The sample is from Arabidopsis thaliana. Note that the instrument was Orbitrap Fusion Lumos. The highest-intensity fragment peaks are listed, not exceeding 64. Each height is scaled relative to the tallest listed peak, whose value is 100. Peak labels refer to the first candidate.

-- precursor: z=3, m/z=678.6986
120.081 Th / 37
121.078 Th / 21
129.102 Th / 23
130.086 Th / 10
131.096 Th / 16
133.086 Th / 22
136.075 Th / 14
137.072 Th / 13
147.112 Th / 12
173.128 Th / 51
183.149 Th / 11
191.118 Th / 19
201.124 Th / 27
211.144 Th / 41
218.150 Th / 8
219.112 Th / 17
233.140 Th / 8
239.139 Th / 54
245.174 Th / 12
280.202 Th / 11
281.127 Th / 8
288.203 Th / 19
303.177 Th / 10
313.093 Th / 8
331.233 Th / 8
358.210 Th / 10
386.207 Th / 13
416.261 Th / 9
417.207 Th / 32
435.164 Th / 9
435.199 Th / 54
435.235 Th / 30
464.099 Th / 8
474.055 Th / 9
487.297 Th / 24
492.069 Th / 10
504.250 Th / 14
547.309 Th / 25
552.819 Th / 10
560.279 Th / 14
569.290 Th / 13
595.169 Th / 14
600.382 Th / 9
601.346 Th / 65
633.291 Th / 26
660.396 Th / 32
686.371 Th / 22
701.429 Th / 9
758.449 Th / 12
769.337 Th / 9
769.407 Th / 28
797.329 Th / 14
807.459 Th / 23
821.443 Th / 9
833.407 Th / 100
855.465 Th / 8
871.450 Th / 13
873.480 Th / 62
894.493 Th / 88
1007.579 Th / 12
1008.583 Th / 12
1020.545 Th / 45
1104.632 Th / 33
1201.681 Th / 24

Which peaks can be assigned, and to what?
147.112 [y1], 218.150 [y2], 331.233 [y3], 547.309 [y5], 660.396 [y6], 807.459 [y7], 894.493 [y8], 1007.579 [y9], 1104.632 [y10], 552.819 [y10^2], 1201.681 [y11], 601.346 [y11^2], 201.124 [b2], 686.371 [b6], 833.407 [b7], 417.207 [b7^2], 129.102 [y1-18], 130.086 [y1-17], 769.407 [b7-64], 173.128 [a2], 183.149 [int PL-28], 211.144 [int PL], 504.250 [int KVEM[Oxidation]], 120.081 [imm(F)], 1008.583 [y9 M+1]

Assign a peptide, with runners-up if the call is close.
SLEKVEM[Oxidation]PPLSFLTDLAK
ID confidence: firm

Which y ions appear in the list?
y1, y2, y3, y5, y6, y7, y8, y9, y10 and y11.